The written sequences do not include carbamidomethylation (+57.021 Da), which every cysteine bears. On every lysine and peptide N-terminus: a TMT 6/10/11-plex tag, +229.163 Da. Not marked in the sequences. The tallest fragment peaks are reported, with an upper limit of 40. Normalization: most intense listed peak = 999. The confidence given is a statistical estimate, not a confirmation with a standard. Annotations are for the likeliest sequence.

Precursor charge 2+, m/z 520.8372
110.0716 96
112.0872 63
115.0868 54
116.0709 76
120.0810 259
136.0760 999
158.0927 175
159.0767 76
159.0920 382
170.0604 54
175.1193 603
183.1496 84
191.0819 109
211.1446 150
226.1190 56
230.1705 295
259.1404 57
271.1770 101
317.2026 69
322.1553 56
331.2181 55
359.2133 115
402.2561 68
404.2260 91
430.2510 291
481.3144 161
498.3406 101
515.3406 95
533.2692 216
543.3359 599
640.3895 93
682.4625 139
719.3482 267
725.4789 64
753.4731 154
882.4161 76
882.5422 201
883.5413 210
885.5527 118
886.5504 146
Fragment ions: 175.12 (y1); 498.34 (y4); 682.46 (y6); 359.21 (b1); 430.25 (b2); 543.34 (b3); 640.39 (b4); 753.47 (b5); 158.09 (y1-NH3); 271.18 (y2-NH3); 481.31 (y4-NH3); 331.22 (a1); 402.26 (a2); 515.34 (a3); 725.48 (a5); 112.09 (immonium R-NH3); 230.17 (tag ion)
Hits:
- EALPLLR (near certain, 99%)
Modifications: only the fixed ones
Monoisotopic mass: 1039.6593 Da
Matched intensity: 45%
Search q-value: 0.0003

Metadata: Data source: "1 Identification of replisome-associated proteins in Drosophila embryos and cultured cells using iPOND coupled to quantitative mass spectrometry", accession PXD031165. Species sampled: Drosophila melanogaster. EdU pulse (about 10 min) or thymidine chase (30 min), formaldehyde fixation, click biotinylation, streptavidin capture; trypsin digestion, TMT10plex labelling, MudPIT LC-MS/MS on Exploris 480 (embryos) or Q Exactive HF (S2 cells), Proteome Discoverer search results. Sample conditions: extract: iPOND streptavidin pull-down of EdU-labelled nascent chromatin; multiplexed conditions: EdU pulse and thymidine chase replicates. The protease here was trypsin. Method used for fragmentation: HCD.